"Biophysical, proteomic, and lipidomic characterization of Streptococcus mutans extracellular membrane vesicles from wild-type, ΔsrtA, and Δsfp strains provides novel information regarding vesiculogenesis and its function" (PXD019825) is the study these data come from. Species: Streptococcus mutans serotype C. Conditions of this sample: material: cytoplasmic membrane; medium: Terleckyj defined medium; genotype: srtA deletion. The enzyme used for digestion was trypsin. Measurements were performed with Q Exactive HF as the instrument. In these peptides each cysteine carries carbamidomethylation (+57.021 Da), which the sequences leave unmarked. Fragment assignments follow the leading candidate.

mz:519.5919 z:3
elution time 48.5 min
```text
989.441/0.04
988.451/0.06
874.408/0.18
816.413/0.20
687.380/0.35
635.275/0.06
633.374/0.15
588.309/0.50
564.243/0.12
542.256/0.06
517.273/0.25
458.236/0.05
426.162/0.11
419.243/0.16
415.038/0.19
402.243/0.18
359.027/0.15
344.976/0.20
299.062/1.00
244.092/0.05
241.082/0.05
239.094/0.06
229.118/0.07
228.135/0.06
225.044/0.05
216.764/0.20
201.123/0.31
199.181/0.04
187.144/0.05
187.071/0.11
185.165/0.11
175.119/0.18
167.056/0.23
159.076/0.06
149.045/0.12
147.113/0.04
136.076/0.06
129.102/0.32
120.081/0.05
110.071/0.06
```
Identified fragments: 175.119 -> y1, 402.243 -> y3, 517.273 -> y4, 588.309 -> y5, 687.380 -> y6, 816.413 -> y7, 228.135 -> b2, 542.256 -> b6, 244.092 -> internal GEG
Best candidate: VQGEGAAQEVADNIR
Match probability: 99%
Other possibilities: -
Molecular formula: C63H105N21O25
Precursor error: -3.3 ppm
Explained intensity: 29%
Bond coverage: 8 of 14
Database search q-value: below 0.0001
Source protein: Exodeoxyribonuclease 7 large subunit (xseA, Q8DVB5)
Protein positions: 172-186
Protein's organism: Streptococcus mutans
Order taken from the database: V1-Q2, G3-A6, A7-Q8, N13-I14
Likely co-fragmented peptide: RYDEATGETLLMR (3+, m/z 518.92): 419.243 -> y3, 564.243 -> b4, 633.374 -> y5, 635.275 -> b5